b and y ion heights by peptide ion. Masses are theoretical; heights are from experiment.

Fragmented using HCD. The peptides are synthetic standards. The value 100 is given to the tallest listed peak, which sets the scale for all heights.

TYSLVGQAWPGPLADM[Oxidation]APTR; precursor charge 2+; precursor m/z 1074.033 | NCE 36
175.119	22	y(1)
265.118	65	b(2)
352.150	60	b(3)
373.219	35	y(3)
444.257	27	y(4)
465.234	15	b(4)
564.303	8	b(5)
571.287	8	y(11)^2
591.292	39	y(5)
621.324	10	b(6)
706.319	6	y(6)
987.493	7	y(9)
1044.514	15	y(10)
1141.567	100	y(11)
1327.646	18	y(12)
1398.683	12	y(13)
1583.763	8	y(15)

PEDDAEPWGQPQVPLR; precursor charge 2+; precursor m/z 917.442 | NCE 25
175.119	3	y(1)
227.103	6	b(2)
288.203	1	y(2)
342.130	10	b(3)
385.256	33	y(3)
457.157	15	b(4)
484.324	4	y(4)
528.194	12	b(5)
589.327	6	y(10)^2
612.383	1	y(5)
653.849	1	y(11)^2
657.236	55	b(6)
709.436	48	y(6)
754.289	3	b(7)
804.394	1	y(14)^2
837.494	6	y(7)
868.916	1	y(15)^2
894.516	17	y(8)
940.368	6	b(8)
997.390	3	b(9)
1080.595	4	y(9)
1125.448	20	b(10)
1177.648	100	y(10)
1222.501	1	b(11)
1306.690	10	y(11)
1350.560	2	b(12)
1377.727	5	y(12)
1449.628	13	b(13)
1492.754	2	y(13)
1607.781	4	y(14)
1659.765	1	b(15)
1736.824	1	y(15)

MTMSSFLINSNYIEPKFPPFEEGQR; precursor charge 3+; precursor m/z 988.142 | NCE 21
233.095	24	b(2)
364.136	7	b(3)
451.168	9	b(4)
480.233	7	y(8)^2
538.200	7	b(5)
666.341	45	y(11)^2
730.862	19	y(12)^2
787.404	17	y(13)^2
798.352	14	b(7)
911.437	30	b(8)
925.957	14	y(15)^2
959.458	16	y(8)
969.473	35	y(16)^2
1026.495	100	y(17)^2
1083.037	96	y(18)^2
1139.579	68	y(19)^2
1213.113	52	y(20)^2
1256.629	30	y(21)^2
1300.145	30	y(22)^2
1365.665	24	y(23)^2
1389.618	7	b(12)